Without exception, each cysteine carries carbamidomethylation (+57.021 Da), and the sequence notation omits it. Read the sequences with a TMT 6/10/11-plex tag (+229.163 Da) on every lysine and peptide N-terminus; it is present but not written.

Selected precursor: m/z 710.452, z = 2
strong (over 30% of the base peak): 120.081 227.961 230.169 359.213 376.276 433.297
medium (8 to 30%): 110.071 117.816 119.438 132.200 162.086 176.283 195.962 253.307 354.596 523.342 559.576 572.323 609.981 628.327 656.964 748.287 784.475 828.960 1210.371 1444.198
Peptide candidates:
  EVNLVLFK 98%
Intensity explained: 43% | Bond coverage: 5 of 7 | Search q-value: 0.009 | Organism: Drosophila melanogaster | Order taken from the database: V2-N3, L4-V5
Interpreted peaks:
y1	376.28
y2	523.34
b1	359.21
b3	572.32
b5	784.48
immonium F	120.08
intact tag	230.17

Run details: Source organism: Drosophila melanogaster. Experimental condition: material: embryos; time: 18-24 h after egg laying; extract: anti-HA immunoprecipitation; mixed conditions: BRWD3-HA IP and Oregon-R control IP, 3 replicates each. Proteins were proteolysed with trypsin. Tandem mass spectra were obtained on Orbitrap Fusion by means of HCD fragmentation.